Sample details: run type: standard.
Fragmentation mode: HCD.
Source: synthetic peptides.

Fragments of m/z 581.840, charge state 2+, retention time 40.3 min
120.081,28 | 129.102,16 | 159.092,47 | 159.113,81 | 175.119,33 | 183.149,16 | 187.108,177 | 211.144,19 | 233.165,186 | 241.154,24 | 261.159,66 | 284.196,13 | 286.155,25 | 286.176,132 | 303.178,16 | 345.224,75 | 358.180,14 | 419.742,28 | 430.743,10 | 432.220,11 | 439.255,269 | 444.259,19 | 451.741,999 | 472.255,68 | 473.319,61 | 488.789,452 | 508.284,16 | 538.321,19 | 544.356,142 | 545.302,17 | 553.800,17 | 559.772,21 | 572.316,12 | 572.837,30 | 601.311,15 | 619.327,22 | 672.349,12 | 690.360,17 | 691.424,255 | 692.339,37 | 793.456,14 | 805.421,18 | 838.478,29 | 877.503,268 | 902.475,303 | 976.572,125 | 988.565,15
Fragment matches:
175.119,y1 +R
345.224,y3 +GL
473.319,y4 +K
544.356,y5 +A
691.424,y6 +F
877.503,y7 +W
439.255,y7++
976.572,y8 +V
488.789,y8++
538.321,y9++ +V
187.108,b2 +SV
286.176,b3 +V
472.255,b4 +W
619.327,b5 +F
690.360,b6 +A
988.565,b9 +KGL
430.743,y7-NH3++
601.311,b5-H2O
672.349,b6-H2O
159.113,a2
444.259,a4
572.837,p-H2O++
286.155,internal VW
120.081,immonium F
159.092,immonium W
What it could be:
1. SVVWFAKGLR: 0.99
Elemental formula: C56H87N15O12 | Theoretical neutral mass: 1161.6659 Da | Intensity explained: 56% | Bonds covered: 8 of 9 | Stretches of unproven order: G8-L9